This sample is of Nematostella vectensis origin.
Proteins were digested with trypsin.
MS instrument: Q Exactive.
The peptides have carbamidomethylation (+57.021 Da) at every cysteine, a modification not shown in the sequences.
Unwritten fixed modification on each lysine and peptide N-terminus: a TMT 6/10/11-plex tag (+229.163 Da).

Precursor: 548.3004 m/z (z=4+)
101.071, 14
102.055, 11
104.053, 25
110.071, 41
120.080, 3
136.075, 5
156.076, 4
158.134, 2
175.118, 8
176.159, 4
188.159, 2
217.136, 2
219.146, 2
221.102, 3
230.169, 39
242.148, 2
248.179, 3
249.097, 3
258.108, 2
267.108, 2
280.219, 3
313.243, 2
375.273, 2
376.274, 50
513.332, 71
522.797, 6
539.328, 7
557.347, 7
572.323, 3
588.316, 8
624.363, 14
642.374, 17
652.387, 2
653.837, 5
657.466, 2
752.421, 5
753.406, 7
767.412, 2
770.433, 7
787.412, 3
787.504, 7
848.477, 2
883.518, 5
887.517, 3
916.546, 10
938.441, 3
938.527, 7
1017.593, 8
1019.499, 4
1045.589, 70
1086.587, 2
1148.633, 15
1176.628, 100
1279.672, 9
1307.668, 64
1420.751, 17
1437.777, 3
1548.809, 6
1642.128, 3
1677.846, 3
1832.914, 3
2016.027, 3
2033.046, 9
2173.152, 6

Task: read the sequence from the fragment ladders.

For the precursor at m/z 548.3004 in charge state 4+, the neutral mass is 2189.172 Da.

y ions: C-terminus first, starting mass water plus a proton (19.018):
y1 376.274: +357.256 = K(+229.16)
y2 513.332: +137.058 = H
y3 642.374: +129.042 = E
y4 770.433: +128.059 = Q
y5 883.518: +113.085 = L/I
Step from the last y ion to MH+: 1306.66 = residues left unassigned

b series, read from the N-terminus, beginning at a proton (1.007):
b ion 787.504: +786.497 = residues left unassigned
b ion 916.546: +129.042 = E
b ion 1045.589: +129.043 = E
b ion 1176.628: +131.039 = M
b ion 1307.668: +131.040 = M
b ion 1420.751: +113.083 = L/I
b ion 1548.809: +128.058 = Q
b ion 1677.846: +129.037 = E
End of the b ladder to MH+ - H2O: 494.32 = possibly H + K(+229.16)

Combined: <786.497>EEMMLQEHK. These steps give only the mass of each gap. L stands for leucine or isoleucine, which have the same mass.

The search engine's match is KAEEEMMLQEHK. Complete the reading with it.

786.497 Da is (tmt)-K(tmt)AE, whose residues add up to 786.501.
Total: 2189.179 Da calculated, 2189.172 Da from the precursor.

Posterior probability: 99%
Peak labels: 101.07 is Imm-Q | 102.06 is Imm-E | 104.05 is Imm-M | 110.07 is Imm-H | 230.17 is tag ion | 242.15 is int. LQ | 249.10 is int. EH-18 | 258.11 is int. QE | 267.11 is int. EH | 376.27 is y1 | 513.33 is y2 | 624.36 is y3-18 | 642.37 is y3 | 752.42 is y4-18 | 753.41 is y4-17 | 770.43 is y4 | 787.50 is b3 | 883.52 is y5 | 916.55 is b4 | 1017.59 is a5 | 1045.59 is b5 | 1148.63 is a6 | 1176.63 is b6 | 1279.67 is a7 | 1307.67 is b7 | 1420.75 is b8 | 1548.81 is b9 | 1677.85 is b10